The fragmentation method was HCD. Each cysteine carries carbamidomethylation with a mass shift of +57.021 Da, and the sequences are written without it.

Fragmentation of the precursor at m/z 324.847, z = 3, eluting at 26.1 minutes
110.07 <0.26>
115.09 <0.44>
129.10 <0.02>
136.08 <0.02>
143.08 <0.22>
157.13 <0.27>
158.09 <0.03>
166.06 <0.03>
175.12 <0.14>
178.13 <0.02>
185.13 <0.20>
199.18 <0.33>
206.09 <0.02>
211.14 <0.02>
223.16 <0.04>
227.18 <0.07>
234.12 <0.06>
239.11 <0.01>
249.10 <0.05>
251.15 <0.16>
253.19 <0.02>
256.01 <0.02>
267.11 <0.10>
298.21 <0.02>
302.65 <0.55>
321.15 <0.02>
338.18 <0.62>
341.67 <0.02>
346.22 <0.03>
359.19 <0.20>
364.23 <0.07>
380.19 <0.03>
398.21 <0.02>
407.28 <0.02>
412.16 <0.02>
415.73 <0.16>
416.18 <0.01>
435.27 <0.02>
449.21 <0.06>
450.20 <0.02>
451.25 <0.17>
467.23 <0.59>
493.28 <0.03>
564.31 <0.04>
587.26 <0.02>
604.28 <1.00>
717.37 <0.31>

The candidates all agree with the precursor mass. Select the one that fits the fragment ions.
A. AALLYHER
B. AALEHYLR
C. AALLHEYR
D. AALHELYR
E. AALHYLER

Answer: C (AALLHEYR).

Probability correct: 99%
Matched peaks: 110.07 immonium H | 115.09 a2 | 136.08 immonium Y | 143.08 b2 | 157.13 int. AL-CO | 158.09 y1-NH3 | 175.12 y1 | 185.13 int. AL | 199.18 int. LL-CO | 223.16 int. LH-CO | 227.18 int. LL | 239.11 int. HE-CO | 249.10 int. HE-H2O | 251.15 int. LH | 267.11 int. HE | 298.21 int. ALL | 302.65 y4^2 | 321.15 y2-NH3 | 338.18 y2 | 359.19 y5^2 | 364.23 int. LLH | 380.19 int. LHE | 415.73 y6^2 | 435.27 int. ALLH | 449.21 y3-H2O | 451.25 y7^2 | 467.23 y3 | 493.28 int. LLHE | 587.26 y4-NH3 | 604.28 y4 | 717.37 y5